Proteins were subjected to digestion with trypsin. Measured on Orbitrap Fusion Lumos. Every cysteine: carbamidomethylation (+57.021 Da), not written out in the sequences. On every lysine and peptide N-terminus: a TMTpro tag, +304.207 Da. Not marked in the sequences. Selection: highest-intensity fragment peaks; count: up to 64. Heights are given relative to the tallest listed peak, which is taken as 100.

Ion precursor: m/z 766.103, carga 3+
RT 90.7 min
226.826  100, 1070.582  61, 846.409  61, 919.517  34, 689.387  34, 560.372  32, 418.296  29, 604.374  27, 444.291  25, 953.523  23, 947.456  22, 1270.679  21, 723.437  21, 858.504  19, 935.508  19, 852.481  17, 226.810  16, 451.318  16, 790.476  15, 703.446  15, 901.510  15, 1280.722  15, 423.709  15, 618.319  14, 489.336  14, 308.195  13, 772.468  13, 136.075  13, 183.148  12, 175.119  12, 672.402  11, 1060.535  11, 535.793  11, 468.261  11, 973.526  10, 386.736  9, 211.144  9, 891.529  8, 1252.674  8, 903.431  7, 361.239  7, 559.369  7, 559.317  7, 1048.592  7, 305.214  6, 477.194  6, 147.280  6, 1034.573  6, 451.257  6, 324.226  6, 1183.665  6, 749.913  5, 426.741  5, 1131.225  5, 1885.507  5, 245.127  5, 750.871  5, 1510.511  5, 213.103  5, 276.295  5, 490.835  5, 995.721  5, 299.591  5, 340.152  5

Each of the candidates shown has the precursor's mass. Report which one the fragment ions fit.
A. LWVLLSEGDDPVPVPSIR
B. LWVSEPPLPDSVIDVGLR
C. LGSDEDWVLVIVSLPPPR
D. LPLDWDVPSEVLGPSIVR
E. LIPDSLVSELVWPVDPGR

The answer is B, LWVSEPPLPDSVIDVGLR. Number of matched b and y ions: 4 for A, 16 for B, 2 for C, 2 for D and 2 for E.

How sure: secure, 99%
Matched peaks:
- y10+, 1070.582
- b5+, 919.517
- y13++, 689.387
- b1+, 418.296
- b2+, 604.374
- y4+, 444.291
- y8+, 858.504
- b4+, 790.476
- b3+, 703.446
- b5-H2O+, 901.510
- y12+, 1280.722
- int. PPL, 308.195
- b4-H2O+, 772.468
- y1+, 175.119
- y6+, 672.402
- y10++, 535.793
- y9+, 973.526
- a5+, 891.529
- y5+, 559.317
- tag ion, 305.214
- y11+, 1183.665
Likely also present: AIAYETIQLDNGSLPLLTPMSEVAGR (4+), giving b2+ 489.336, b3+ 560.372, y6+ 618.319, b4+ 723.437, y8+ 846.409, b5+ 852.481, y9+ 947.456, b6+ 953.523, y10+ 1060.535, y12+ 1270.679